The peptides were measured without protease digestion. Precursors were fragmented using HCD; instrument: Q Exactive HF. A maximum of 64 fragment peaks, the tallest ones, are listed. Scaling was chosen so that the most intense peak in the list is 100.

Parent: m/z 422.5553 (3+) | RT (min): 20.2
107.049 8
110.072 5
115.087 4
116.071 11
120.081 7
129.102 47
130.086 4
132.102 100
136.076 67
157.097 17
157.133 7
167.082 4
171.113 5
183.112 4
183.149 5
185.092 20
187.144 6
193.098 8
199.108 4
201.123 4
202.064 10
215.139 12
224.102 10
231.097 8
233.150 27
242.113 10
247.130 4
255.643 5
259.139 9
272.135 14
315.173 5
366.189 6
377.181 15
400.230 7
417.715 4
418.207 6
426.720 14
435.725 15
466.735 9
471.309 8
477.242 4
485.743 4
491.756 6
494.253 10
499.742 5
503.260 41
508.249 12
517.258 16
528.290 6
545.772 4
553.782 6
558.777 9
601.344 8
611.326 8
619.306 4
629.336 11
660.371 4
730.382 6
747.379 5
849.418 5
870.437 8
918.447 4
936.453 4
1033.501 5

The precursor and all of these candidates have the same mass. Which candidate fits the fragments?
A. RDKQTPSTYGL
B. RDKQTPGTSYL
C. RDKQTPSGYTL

RDKQTPSGYTL, candidate C. b and y ions matched to peaks: 6 for A, 6 for B and 11 for C.

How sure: 99%
Ion assignments:
132.10: y1
233.15: y2
272.14: b2
400.23: b3
528.29: b4
629.34: b5
315.17: b5++
870.44: b8
435.73: b8++
1033.50: b9
517.26: b9++
215.14: y2-H2O
619.31: y6-H2O
255.64: b4-H2O++
611.33: b5-H2O
426.72: b8-H2O++
508.25: b9-H2O++
558.78: b10-H2O++
601.34: a5
157.10: int(PS-CO)
167.08: int(PS-H2O)
171.11: int(TP-CO)
185.09: int(PS)
199.11: int(TP)
224.10: int(PSG-H2O)
242.11: int(PSG)
136.08: immonium Y